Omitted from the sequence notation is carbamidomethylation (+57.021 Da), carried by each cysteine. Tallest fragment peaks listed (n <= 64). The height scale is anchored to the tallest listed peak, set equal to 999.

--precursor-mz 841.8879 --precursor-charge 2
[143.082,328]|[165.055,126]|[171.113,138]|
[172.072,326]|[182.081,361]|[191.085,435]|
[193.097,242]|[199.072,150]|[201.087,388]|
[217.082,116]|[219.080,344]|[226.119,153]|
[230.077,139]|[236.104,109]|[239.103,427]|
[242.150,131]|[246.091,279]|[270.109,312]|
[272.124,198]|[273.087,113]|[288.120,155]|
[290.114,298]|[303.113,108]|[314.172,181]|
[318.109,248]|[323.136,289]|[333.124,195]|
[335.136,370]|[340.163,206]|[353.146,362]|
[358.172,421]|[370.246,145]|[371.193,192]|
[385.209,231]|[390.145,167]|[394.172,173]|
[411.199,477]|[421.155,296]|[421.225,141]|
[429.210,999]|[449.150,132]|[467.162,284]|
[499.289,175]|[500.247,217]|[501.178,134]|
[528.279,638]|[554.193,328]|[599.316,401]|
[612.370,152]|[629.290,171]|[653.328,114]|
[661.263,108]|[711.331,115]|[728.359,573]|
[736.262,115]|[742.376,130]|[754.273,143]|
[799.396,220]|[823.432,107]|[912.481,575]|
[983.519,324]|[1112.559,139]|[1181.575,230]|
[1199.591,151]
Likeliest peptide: DNKAVAEIAAESMNGY
Certainty: 0.99
Formula: C70H111N19O27S | Monoisotopic mass: 1681.7618 Da | Error: -0.3 ppm | Bond coverage: 14 of 15 | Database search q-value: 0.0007 | Source protein: RRM domain-containing protein (nifk-1, Q22135) | Protein's organism: Caenorhabditis elegans | Observed mass: 1681.761 Da | Order not shown by the fragments: D1-N2
Ion assignments: int AA at 143.08, int AV at 171.11, int NG at 172.07, y1 at 182.08, int SM-CO at 191.09, int ES-H2O at 199.07, int AE at 201.09, int ES at 217.08, int SM at 219.08, b2 at 230.08, y2 at 239.10, int AVA at 242.15, int MN at 246.09, int AES-H2O at 270.11, int AAE at 272.12, int AES at 288.12, int MNG at 303.11, int AEI at 314.17, int SMN at 333.12, y3-H2O at 335.14, b3-H2O at 340.16, y3 at 353.15, b3 at 358.17, int KAVA at 370.25, int AVAE at 371.19, int AEIA at 385.21, int SMNG at 390.15, b4-H2O at 411.20, b8 2+ at 421.23, b4 at 429.21, y4-NH3 at 467.16, b5 at 528.28, y5-NH3 at 554.19, b6 at 599.32, b7-NH3 at 711.33, b7 at 728.36, y7-NH3 at 754.27, b8-H2O at 823.43, b9 at 912.48, b10 at 983.52, b11 at 1112.56, b12-H2O at 1181.58, b12 at 1199.59

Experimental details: Taxon: Caenorhabditis elegans. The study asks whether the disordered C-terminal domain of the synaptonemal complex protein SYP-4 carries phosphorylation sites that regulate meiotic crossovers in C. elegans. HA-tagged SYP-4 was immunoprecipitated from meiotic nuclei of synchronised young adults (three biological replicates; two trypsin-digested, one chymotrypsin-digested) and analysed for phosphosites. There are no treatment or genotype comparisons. Experimental condition: strain: syp-4::ha(ie29); gfp::cosa-1(meIs8); genotype: HA-tagged SYP-4, GFP-tagged COSA-1; material: meiotic nuclei from germline; time: young adult (48 hours after L1); medium: peptone-enriched nematode growth medium with E. coli OP50; treatment: bait: anti-HA antibody (SYP-4::HA); extract: anti-HA immunoprecipitation, in-gel digestion. Digestion protease: chymotrypsin.